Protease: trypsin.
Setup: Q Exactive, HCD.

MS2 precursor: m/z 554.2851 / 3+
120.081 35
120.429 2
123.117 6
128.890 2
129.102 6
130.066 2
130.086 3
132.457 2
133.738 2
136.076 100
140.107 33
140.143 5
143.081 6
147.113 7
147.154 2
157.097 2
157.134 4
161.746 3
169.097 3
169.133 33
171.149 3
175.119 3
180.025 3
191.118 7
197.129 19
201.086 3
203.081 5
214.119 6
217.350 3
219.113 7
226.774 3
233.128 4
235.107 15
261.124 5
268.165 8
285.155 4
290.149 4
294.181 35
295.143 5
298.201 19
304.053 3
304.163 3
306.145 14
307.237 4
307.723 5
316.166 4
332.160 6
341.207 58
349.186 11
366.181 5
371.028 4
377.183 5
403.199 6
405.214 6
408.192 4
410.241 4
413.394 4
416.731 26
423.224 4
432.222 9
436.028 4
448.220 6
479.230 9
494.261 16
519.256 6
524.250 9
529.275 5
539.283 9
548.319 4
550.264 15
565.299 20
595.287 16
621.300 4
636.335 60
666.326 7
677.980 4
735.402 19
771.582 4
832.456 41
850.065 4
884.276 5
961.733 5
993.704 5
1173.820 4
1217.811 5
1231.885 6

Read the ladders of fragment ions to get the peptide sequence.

Precursor record: m/z 554.2851 | charge 3+ | neutral mass 1659.833 Da.

The y-ion series, read from the C-terminus, with a start of 19.018 (water plus a proton):
y1 147.113: +128.095 = K
y2 294.181: +147.068 = F
y3 423.224: +129.043 = E
y4 494.261: +71.037 = A
y5 565.299: +71.038 = A
y6 636.335: +71.036 = A
y7 735.402: +99.067 = V
y8 832.456: +97.054 = P
Difference between MH+ and the last y ion: 828.38 = a gap (residues unknown)

b series (read from the N-terminus; start 1.007, a proton):
b2 219.113: +218.106 = perhaps A + F (order unknown)
b3 290.149: +71.036 = A
b5 524.250: +234.101 = perhaps A + Y, or F + S, or H + P (order unknown)
b6 595.287: +71.037 = A
b7 666.326: +71.039 = A

Given the precursor mass, the b ion at 666.326 and the y ion at 832.456 break bonds that are 163.07 apart: Y

The steps fix [218.106 Da]A[234.101 Da]AAYPVAAAEFK, where a mass stands for residues that they leave open.

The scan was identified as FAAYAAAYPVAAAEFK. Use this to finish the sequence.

218.106 Da is FA, whose residues add up to 218.106.
234.101 Da is YA, whose residues add up to 234.100.
The whole peptide comes to 1659.830 Da, against 1659.833 measured.

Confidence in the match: very strong, 99%
Fragment ions: 136.08 = imm. Y | 636.34 = y6 | 832.46 = y8 | 120.08 = imm. F | 294.18 = y2 | 169.13 = internal-PV-CO | 416.73 = y8^2 | 565.30 = y5 | 197.13 = internal-PV | 735.40 = y7 | 494.26 = y4 | 595.29 = b6 | 235.11 = internal-AY | 306.15 = internal-AAY | 524.25 = b5 | 539.28 = internal-PVAAAE | 268.17 = internal-PVA | 191.12 = a2 | 147.11 = y1 | 219.11 = b2 | 666.33 = b7 | 214.12 = internal-AAA | 143.08 = internal-AA | 332.16 = internal-AYP | 405.21 = y3-H2O | 129.10 = y1-H2O | 403.20 = internal-AAYP | 377.18 = internal-AAYA | 261.12 = internal-YP | 423.22 = y3 | 290.15 = b3 | 233.13 = internal-YP-CO | 410.24 = internal-PVAAA | 130.09 = y1-NH3 | 201.09 = internal-AE